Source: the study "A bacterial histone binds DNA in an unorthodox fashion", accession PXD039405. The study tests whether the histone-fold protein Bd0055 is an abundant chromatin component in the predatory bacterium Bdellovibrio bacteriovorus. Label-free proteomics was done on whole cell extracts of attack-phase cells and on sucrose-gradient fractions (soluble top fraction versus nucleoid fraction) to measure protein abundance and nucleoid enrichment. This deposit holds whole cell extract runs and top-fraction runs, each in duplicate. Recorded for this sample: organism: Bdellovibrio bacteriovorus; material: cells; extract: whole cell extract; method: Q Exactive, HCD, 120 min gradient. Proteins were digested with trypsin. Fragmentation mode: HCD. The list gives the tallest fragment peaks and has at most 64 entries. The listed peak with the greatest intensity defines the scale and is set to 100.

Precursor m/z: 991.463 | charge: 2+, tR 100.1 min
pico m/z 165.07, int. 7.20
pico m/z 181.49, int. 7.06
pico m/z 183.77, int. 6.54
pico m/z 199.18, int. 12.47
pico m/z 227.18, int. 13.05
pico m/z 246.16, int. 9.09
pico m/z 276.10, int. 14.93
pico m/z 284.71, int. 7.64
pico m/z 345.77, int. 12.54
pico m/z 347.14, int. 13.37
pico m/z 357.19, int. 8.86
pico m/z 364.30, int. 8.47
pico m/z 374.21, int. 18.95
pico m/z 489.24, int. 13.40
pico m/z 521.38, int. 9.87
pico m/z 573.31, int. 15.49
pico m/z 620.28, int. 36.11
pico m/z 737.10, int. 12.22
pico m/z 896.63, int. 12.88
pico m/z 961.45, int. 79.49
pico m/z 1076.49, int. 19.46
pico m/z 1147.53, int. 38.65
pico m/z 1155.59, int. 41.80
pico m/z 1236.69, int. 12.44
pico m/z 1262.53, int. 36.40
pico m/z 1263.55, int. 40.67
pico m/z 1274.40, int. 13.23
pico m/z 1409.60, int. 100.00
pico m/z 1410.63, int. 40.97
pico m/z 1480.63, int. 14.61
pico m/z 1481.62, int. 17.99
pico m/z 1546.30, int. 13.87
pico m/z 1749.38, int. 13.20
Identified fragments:
mz,ion
246.16,y2
489.24,y4
620.28,y5
961.45,y9
1076.49,y10
1147.53,y11
1262.53,y12
1409.60,y13
1480.63,y14
227.18,b2
374.21,b3
573.31,b5
1263.55,b12
357.19,y3-H2O
199.18,a2
276.10,int M[Oxidation]Q
347.14,int M[Oxidation]QA
1481.62,y14 iso1
ID: IIM[Oxidation]QAFDADGNAVMNEAR
Match confidence: confident
Elemental formula: C82H132N24O29S2; Intensity explained: 70%; Bonds covered: 12 of 17; From protein: Lipoprotein (B9G79_09185, A0A1Z3N8E2); Organism: Bdellovibrio bacteriovorus